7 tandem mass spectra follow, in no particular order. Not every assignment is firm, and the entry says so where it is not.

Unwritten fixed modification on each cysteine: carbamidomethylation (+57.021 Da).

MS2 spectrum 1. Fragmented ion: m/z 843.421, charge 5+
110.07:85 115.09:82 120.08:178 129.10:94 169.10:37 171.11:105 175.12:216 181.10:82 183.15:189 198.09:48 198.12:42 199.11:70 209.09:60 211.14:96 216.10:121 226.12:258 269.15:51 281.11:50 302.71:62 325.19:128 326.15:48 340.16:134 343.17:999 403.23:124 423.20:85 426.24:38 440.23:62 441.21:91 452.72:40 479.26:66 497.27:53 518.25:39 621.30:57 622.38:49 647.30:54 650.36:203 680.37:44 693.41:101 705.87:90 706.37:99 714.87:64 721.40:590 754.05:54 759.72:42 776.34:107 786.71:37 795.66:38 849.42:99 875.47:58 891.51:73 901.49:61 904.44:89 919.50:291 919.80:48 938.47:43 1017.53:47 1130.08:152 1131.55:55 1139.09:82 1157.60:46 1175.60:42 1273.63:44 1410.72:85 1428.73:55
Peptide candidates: no peptide assigned
Precursor neutral mass: 4212.069 Da

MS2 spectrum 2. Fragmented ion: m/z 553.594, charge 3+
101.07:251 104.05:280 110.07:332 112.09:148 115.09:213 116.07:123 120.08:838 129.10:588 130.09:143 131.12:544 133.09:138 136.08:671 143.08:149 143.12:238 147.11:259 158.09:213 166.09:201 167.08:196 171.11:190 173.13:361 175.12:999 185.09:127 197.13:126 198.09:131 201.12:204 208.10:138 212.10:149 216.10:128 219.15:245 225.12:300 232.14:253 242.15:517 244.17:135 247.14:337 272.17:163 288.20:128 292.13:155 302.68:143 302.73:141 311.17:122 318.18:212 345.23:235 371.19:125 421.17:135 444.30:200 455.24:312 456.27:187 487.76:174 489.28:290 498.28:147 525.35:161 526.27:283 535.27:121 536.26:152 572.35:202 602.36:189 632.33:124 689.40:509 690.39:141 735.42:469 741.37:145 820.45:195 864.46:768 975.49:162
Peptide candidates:
1. RT[Phospho]GTGASQMSLNSLR: 60%
2. RTGT[Phospho]GASQMSLNSLR: 30%
3. RTGTGAS[Phospho]QMSLNSLR: 5%
Precursor neutral mass: 1657.760 Da
Fragment annotation (first sequence):
  101.07 imm. Q
  104.05 imm. M
  112.09 imm. R-NH3
  158.09 y1-NH3
  175.12 y1
  198.09 int GTG-H2O
  216.10 int GTG
  288.20 y2
  371.19 b8-H3PO4^2
  455.24 b5-H3PO4
  489.28 y4
  526.27 b6-H3PO4
  602.36 y5
  689.40 y6
  690.39 y6 isotope
  741.37 b8-H3PO4

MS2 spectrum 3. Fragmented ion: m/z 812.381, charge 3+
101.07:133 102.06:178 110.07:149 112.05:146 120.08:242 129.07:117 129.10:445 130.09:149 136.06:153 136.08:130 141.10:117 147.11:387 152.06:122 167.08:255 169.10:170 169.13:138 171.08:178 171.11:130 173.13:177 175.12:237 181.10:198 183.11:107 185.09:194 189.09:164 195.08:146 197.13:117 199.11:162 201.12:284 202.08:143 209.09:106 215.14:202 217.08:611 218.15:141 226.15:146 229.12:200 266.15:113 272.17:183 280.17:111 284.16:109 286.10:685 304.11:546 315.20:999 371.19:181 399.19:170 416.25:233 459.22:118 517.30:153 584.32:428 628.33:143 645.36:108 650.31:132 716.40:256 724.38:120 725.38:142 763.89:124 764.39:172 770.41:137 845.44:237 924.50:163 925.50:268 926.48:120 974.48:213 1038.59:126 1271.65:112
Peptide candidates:
1. TDSLPT[Phospho]PKDEPSLEEAQTTPAK: 80%
2. TDSLPTPKDEPS[Phospho]LEEAQTTPAK: 15%
Precursor neutral mass: 2434.121 Da
Fragment annotation (first sequence):
  101.07 imm. Q
  102.06 imm. E
  129.10 y1-H2O
  130.09 y1-NH3
  141.10 int PA-CO
  147.11 y1
  167.08 int PS-H2O
  169.10 int PA
  171.11 int TP-CO
  181.10 int TP-H2O
  185.09 int PS
  189.09 a2
  199.11 int TP
  201.12 y2-NH3
  217.08 b2
  218.15 y2
  226.15 int PK
  286.10 b3-H2O
  304.11 b3
  315.20 y3
  371.19 int TTPA
  399.19 b4-H2O
  416.25 y4
  517.30 y5
  628.33 y6-NH3
  645.36 y6
  716.40 y7
  845.44 y8
  974.48 y9
  1271.65 y12

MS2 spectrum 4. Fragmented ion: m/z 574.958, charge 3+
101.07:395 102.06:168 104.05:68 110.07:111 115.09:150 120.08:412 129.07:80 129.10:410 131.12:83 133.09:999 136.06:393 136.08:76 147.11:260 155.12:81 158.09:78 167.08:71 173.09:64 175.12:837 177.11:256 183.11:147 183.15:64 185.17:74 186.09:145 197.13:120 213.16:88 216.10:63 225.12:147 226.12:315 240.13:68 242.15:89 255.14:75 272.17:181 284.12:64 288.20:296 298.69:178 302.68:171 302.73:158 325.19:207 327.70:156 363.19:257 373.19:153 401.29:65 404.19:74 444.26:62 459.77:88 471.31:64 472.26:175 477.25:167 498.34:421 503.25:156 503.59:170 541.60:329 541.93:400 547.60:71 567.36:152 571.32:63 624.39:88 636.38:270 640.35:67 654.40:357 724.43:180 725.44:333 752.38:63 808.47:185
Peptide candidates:
1. FPQVSQGQVSS[Phospho]PIIR: 95%
Calculated monoisotopic mass: 1721.8502 Da
Share of listed intensity explained: 31%
Precursor neutral mass: 1721.852 Da
Order taken from the database: F1-Q3, S5-V9, S10-S11
Fragment annotation:
  101.07 imm. Q
  120.08 imm. F
  158.09 y1-NH3
  175.12 y1
  288.20 y2
  325.19 int PQV
  327.70 y6-H3PO4^2
  373.19 b3
  401.29 y3
  444.26 a4
  472.26 b4
  498.34 y4
  567.36 y5-H3PO4
  654.40 y6-H3PO4
  752.38 y6

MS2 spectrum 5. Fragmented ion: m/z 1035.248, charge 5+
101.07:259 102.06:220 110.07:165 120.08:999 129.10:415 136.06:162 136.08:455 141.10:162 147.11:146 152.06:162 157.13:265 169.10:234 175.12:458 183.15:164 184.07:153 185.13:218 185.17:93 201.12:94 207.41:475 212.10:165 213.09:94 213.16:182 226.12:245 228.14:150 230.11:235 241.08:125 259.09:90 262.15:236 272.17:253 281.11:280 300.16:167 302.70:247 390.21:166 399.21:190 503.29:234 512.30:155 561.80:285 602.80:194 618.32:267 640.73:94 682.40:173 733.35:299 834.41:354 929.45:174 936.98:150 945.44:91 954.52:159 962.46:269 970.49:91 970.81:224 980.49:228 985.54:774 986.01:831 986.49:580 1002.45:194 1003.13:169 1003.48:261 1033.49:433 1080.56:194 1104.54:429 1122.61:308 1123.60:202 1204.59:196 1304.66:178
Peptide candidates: no confident match
Precursor neutral mass: 5171.204 Da

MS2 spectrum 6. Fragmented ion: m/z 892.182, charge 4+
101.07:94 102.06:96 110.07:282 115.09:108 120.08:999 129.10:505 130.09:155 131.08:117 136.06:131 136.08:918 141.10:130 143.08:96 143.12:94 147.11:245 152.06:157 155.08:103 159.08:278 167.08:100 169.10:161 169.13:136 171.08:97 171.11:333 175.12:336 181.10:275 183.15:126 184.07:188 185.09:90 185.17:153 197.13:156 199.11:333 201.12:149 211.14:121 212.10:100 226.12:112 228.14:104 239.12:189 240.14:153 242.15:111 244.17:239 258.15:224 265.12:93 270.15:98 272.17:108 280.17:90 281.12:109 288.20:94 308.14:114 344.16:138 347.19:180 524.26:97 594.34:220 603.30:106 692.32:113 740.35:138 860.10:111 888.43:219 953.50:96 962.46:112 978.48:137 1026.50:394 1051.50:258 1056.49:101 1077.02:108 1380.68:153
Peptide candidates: no peptide assigned
Precursor neutral mass: 3564.699 Da

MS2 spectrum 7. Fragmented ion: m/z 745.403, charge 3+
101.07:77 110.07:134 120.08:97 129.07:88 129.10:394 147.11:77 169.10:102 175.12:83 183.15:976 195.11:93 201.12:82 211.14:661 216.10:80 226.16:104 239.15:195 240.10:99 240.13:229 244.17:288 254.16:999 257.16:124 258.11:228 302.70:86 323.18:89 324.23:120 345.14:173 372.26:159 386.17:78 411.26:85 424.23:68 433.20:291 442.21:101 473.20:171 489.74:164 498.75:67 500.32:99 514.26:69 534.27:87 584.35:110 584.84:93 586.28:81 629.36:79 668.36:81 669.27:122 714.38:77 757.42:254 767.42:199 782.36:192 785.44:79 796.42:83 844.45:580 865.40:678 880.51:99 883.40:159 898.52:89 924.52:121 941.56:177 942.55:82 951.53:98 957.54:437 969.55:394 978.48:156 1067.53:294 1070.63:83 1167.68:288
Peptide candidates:
1. RPS[Phospho]TFLTLAPIISGAEQKPK: 80%
2. RPST[Phospho]FLTLAPIISGAEQKPK: 20%
Precursor neutral mass: 2233.187 Da
Fragment annotation (first sequence):
  101.07 imm. Q
  120.08 imm. F
  129.07 int GA
  129.10 y1-H2O
  147.11 y1
  169.10 int AP
  183.15 int PI-CO
  201.12 int IS
  211.14 int PI
  216.10 int SGA
  226.16 y2-H2O
  240.10 int EQ-H2O
  244.17 y2
  254.16 b2
  257.16 int QK
  258.11 int EQ
  323.18 b3-H3PO4
  324.23 int PII
  345.14 int SGAE
  372.26 y3
  386.17 int GAEQ
  411.26 int PIIS
  424.23 b4-H3PO4
  433.20 b7-H2O^2
  442.21 b7^2
  489.74 b8-H2O^2
  498.75 b8^2
  500.32 y4
  534.27 b9^2
  584.35 y11^2
  584.84 y11^2 isotope
  629.36 y5
  757.42 y7
  782.36 b6
  785.44 b7-H3PO4
  844.45 y8
  865.40 b7-H2O
  883.40 b7
  898.52 b8-H3PO4
  957.54 y9
  969.55 b9-H3PO4
  978.48 b8-H2O
  1067.53 b9
  1070.63 y10
  1167.68 y11

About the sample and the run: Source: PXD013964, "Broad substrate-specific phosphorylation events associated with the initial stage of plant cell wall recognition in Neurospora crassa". This sample is of Neurospora crassa origin. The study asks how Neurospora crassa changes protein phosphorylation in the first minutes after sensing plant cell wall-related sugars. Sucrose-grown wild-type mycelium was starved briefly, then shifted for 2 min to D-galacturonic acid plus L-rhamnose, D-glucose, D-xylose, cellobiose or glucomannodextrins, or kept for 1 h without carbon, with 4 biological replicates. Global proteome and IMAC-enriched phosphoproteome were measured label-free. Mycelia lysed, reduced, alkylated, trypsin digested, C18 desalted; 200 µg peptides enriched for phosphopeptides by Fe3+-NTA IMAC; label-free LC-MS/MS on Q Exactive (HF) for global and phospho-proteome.